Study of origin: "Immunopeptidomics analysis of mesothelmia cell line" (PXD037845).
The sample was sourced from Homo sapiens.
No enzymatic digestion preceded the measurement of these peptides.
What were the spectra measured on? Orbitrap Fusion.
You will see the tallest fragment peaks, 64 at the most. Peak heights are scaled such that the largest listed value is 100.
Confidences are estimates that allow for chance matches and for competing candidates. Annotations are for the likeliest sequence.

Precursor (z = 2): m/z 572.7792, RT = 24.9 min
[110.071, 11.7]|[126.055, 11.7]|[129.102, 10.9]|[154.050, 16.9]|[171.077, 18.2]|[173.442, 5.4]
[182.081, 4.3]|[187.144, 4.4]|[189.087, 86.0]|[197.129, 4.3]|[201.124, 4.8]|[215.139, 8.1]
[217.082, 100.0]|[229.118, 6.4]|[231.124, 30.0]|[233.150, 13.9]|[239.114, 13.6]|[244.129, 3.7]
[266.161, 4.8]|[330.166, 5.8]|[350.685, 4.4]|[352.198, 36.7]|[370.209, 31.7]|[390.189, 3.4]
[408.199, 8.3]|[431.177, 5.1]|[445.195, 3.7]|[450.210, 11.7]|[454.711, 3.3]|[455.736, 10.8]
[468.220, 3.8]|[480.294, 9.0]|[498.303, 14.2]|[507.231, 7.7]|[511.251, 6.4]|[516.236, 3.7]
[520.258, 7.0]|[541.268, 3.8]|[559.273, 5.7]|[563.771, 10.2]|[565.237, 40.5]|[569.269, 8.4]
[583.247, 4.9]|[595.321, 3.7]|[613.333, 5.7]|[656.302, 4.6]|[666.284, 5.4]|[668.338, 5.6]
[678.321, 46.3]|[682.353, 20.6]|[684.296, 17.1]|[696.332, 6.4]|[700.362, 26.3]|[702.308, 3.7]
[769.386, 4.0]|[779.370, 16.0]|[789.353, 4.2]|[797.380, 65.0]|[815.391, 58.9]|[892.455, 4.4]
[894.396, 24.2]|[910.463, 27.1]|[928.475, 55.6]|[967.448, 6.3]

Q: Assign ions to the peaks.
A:
233.15  y2
370.21  y3
498.30  y4
613.33  y5
700.36  y6
350.69  y6²⁺
815.39  y7
408.20  y7²⁺
928.48  y8
217.08  b2
330.17  b3
445.20  b4
507.23  b9²⁺
215.14  y2-H2O
352.20  y3-H2O
480.29  y4-H2O
595.32  y5-H2O
682.35  y6-H2O
797.38  y7-H2O
910.46  y8-H2O
455.74  y8-H2O²⁺
520.26  y9-H2O²⁺
894.40  b8-H2O
189.09  a2
563.77  p-H2O²⁺
201.12  int LD-CO
229.12  int LD
239.11  int HT
244.13  int DK
266.16  int KH
431.18  int LDSD
468.22  int SDKH
110.07  immonium H

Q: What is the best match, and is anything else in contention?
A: SELDSDKHTI 0.99

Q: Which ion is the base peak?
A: For m/z 217.082, the assignment is b2: the first 2 residues (SE), charge 1+.

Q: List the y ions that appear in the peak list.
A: y2, y3, y4, y5, y6, y7 and y8.